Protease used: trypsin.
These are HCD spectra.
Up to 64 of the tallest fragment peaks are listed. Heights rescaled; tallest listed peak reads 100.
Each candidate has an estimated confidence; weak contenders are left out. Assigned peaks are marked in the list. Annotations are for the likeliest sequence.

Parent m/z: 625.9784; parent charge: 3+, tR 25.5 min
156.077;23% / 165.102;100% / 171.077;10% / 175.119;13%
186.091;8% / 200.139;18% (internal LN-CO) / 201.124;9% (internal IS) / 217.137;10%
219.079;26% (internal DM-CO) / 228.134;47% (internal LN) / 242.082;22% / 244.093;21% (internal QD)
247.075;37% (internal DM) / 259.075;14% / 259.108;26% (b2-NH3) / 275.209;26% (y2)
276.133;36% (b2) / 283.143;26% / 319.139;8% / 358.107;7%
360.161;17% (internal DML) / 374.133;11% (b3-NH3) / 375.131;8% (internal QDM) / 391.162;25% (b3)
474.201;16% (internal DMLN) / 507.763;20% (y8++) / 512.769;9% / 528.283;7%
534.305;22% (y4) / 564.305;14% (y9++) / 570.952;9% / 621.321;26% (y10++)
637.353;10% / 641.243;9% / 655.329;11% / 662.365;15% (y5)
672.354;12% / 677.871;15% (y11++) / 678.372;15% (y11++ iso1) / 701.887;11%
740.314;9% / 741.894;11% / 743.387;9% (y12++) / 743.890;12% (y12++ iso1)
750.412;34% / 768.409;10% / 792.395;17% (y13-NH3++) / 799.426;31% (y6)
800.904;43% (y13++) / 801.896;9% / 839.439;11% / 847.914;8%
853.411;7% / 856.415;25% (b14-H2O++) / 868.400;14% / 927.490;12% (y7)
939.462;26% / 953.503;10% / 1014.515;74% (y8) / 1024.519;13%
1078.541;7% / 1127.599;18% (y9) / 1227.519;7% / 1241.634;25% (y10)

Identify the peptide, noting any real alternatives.
FQDMLNISQHQC(cam)VKK
Probability correct: 99%
Alternative assignments: nothing close

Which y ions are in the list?
y2, y4, y5, y6, y7, y8, y9, y10, y11, y12 and y13.

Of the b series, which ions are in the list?
b2 and b3.